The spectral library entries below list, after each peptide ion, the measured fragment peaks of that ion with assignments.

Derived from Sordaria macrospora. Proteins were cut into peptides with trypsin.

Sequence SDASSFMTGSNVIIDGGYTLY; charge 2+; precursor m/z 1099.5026
182.0809 216 y1
187.1436 798
203.0660 149 b2
215.1385 651
230.0780 185 internal DGG
265.1175 84
274.1026 287 b3
295.1650 527 y2
304.1285 302 internal SSF-H2O
322.1407 105 internal SSF
343.1213 118 b4-H2O
343.1637 83
358.1700 94 internal GSNV
361.1450 357
365.1426 128
379.1606 171 internal GGYT
393.1378 140 internal DGGY
396.2106 87 y3
412.1479 113
426.1980 80
430.1553 162 b5-H2O
459.2183 162
471.2561 100
474.2344 225
476.1765 563
490.1952 90
492.2430 170
493.2081 256
494.1852 246
506.2172 132
544.2434 89
559.2139 247
561.2703 92
571.2474 94
577.2203 303 b6-H2O
589.2598 931
595.2375 271 b6
607.2731 503
702.3469 426
708.2599 279 b7-H2O
720.3533 224
726.2778 273 b7
737.3317 78
791.2990 88
806.3499 86
809.3076 262 b8-H2O
827.3202 249 b8
850.3907 87
901.4255 92 y8
914.4629 83
964.4359 83
1077.5323 102
1085.4103 103 b11
1148.4795 79
1160.5547 185
1166.4690 315 b12-H2O
1167.4535 132 b12-NH3
1184.4756 999 b12
1261.5396 94
1279.5571 218 b13-H2O
1280.5420 95 b13-NH3
1297.5587 371 b13
1410.6423 113 b14
1639.7256 83 b17
Probability: 99%